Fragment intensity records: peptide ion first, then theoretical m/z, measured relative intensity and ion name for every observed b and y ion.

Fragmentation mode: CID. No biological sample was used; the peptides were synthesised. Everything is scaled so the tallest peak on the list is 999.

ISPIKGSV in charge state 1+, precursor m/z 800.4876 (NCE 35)
298.176 60 b3
390.235 220 y4
411.260 130 b4
503.319 20 y5
539.355 80 b5
596.377 230 b6
600.372 999 y6
683.409 460 b7
687.404 60 y7

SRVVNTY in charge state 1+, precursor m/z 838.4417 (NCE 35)
244.140 148 b2
283.129 111 y2
343.209 148 b3
397.172 148 y3
442.277 296 b4
496.240 74 y4
556.320 555 b5
595.309 148 y5
657.368 999 b6
751.410 148 y6

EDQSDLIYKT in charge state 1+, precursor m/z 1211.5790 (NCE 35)
373.135 30 b3
411.224 170 y3
524.308 210 y4
575.194 90 b5
637.392 529 y5
688.278 529 b6
752.419 90 y6
801.362 999 b7
839.451 110 y7
964.426 929 b8
967.509 989 y8
1082.536 180 y9
1092.521 559 b9

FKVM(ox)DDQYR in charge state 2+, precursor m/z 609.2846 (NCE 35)
276.171 329 b2
338.182 47 y2
375.239 223 b3
376.668 35 b6++
466.241 353 y3
471.703 47 y7++
522.274 47 b4
535.750 270 y8++
581.268 400 y4
637.301 235 b5
696.295 212 y5
752.328 223 b6
843.330 435 y6
880.387 35 b7
942.399 999 y7
1043.450 35 b8

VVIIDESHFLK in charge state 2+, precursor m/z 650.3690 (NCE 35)
199.144 120 b2
260.197 30 y2
312.228 140 b3
407.265 80 y3
425.312 30 b4
438.217 10 y7++
494.759 80 y8++
540.339 40 b5
544.324 80 y4
551.301 999 y9++
600.835 160 y10++
631.356 100 y5
756.414 20 b7
760.399 170 y6
875.426 669 y7
893.473 50 b8
988.510 649 y8
1040.541 80 b9
1101.594 460 y9
1153.625 140 b10

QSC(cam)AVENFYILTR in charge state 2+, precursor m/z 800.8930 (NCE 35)
276.167 150 y2
376.129 40 b3
389.251 430 y3
447.166 60 b4
502.335 330 y4
528.280 60 y8++
546.234 90 b5
613.332 10 y10++
665.398 380 y5
675.277 60 b6
693.348 230 y11++
736.864 80 y12++
789.320 20 b7
812.466 180 y6
926.509 400 y7
936.388 40 b8
1055.552 999 y8
1099.451 50 b9
1154.620 290 y9
1212.535 130 b10
1225.658 140 y10
1325.620 60 b11
1385.688 80 y11
1426.667 30 b12
1472.720 10 y12

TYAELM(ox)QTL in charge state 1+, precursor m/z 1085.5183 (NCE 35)
361.208 30 y3
465.198 20 b4
508.244 250 y4
578.282 100 b5
621.328 160 y5
725.317 330 b6
750.370 90 y6
821.407 340 y7
853.376 599 b7
954.424 999 b8
984.471 20 y8